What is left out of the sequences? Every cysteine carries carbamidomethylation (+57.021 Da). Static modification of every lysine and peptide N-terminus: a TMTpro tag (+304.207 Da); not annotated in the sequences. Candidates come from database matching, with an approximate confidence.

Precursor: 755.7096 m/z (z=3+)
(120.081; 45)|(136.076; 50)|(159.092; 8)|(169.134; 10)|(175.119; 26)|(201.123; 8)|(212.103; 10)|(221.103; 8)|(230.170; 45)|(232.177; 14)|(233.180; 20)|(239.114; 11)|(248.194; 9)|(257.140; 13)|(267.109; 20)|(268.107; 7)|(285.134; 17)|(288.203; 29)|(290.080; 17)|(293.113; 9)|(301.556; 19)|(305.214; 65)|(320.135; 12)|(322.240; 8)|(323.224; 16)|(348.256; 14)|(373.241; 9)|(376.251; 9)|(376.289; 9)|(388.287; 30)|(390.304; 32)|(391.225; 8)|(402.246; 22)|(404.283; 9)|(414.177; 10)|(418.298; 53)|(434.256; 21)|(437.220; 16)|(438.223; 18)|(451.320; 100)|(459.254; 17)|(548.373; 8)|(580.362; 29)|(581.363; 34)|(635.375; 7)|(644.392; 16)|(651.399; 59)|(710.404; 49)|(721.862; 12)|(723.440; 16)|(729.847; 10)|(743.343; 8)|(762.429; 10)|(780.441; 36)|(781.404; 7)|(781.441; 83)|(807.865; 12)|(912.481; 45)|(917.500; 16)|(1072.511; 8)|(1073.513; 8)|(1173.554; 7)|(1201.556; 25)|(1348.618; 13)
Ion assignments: y1 at 451.320; b4 at 781.441; cleaved tag at 305.214; y3 at 651.399; b1 at 418.298; imm Y at 136.076; b3 at 710.404; imm F at 120.081; b5 at 912.481; y4 at 780.441; b2 at 581.363; a1 at 390.304; y2 at 580.362; b7 at 1201.556; int(HE) at 267.109; int(CE) at 290.080; int(FH) at 285.134; y5²⁺ at 459.254; y5 at 917.500; int(FH-CO) at 257.140; b8 at 1348.618; b10²⁺ at 807.865; int(HE-CO) at 239.114; y4-H2O at 762.429; int(EFH) at 414.177; int(YE) at 293.113; b6 M+1 at 1073.513; b6 at 1072.511; b9²⁺ at 743.343; a7 at 1173.554
What it could be:
1. LYEAMCEFHEAEK: 99%
Formula: C88[13C]14H155N19[15N]4O30S2 | Monoisotopic mass: 2264.1103 Da | Share of listed intensity explained: 65% | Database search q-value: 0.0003 | Order not shown by the fragments: none

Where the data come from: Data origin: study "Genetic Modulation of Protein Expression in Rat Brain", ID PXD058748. The sample originates from Rattus norvegicus. The sample: material: whole brain. Proteins were cut into peptides with trypsin. Instrument: Orbitrap Fusion, HCD.